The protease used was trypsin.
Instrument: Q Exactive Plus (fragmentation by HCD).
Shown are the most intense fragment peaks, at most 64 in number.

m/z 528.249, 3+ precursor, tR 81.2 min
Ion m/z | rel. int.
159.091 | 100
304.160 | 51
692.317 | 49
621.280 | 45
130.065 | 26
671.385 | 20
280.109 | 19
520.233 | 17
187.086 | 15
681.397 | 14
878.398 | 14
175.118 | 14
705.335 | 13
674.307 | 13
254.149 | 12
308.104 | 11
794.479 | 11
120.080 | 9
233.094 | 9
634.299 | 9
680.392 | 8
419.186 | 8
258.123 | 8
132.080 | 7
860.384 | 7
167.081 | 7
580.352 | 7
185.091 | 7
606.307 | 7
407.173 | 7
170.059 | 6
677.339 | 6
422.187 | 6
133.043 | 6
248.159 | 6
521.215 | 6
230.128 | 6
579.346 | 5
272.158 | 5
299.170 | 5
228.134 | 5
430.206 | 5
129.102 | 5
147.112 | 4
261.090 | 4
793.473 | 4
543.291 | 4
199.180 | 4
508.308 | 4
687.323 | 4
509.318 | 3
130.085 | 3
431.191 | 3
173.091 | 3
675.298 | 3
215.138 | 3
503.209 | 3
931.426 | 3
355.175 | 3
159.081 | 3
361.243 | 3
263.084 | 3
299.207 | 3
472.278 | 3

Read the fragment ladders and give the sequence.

The precursor ion (m/z 528.249, charge 3+) has a neutral mass of 1581.725 Da.

y ions in order from the C-terminus, measured from water plus a proton (19.018):
y1 175.118: +156.100 = R
y2 304.160: +129.042 = E
y3 419.186: +115.026 = D
y4 520.233: +101.047 = T
y5 621.280: +101.047 = T
y6 692.317: +71.037 = A
y7 878.398: +186.081 = W
The gap from the last y ion to the whole peptide (MH+) is 704.33, which corresponds to a stretch that the mass alone does not identify

Take a proton (1.007) as the start and read the b series from the N-terminus:
b2 308.104: +307.097 = a gap consistent with C(+57.02) + F
b3 407.173: +99.069 = V
b(n) 521.215: +114.042 = possibly N, or G + G
b(n) 634.299: +113.084 = L/I
b(n) 705.335: +71.036 = A

These singly charged ions give only part of the sequence: <307.097>V<114.042>LAWATTDER. L is written for L/I.

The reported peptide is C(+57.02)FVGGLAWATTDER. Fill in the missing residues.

307.097: C(+57.02)F, 307.099 by calculation
114.042: GG, 114.043 by calculation
Its calculated mass is 1581.725 Da, and the precursor gives 1581.725.

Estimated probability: 0.99
Ion assignments: y1 +R 175.118 | y2 +E 304.160 | y3 +D 419.186 | y4 +T 520.233 | y5 +T 621.280 | y6 +A 692.317 | y7 +W 878.398 | b2 +C(+57.02)F 308.104 | b3 +V 407.173 | b5 +GG 521.215 | b6 +L 634.299 | b7 +A 705.335 | y6-H2O 674.307 | y7-H2O 860.384 | y7-NH3++ 431.191 | y8-H2O 931.426 | b5-H2O 503.209 | b7-H2O 687.323 | a1 133.043 | a2 280.109 | a6 606.307 | a7 677.339 | int. AT 173.091 | int. GGL 228.134 | int. AW-CO 230.128 | int. AW 258.123 | int. GGLA 299.170 | int. AWAT 430.206 | Imm-F 120.080 | Imm-W 159.091
Likely interfering peptide: EMLTAFLTK (2+), giving y1 147.112 | y2 248.159 | b2 261.090 | y3 361.243 | y4 508.308 | y5 579.346 | y6 680.392 | y7 793.473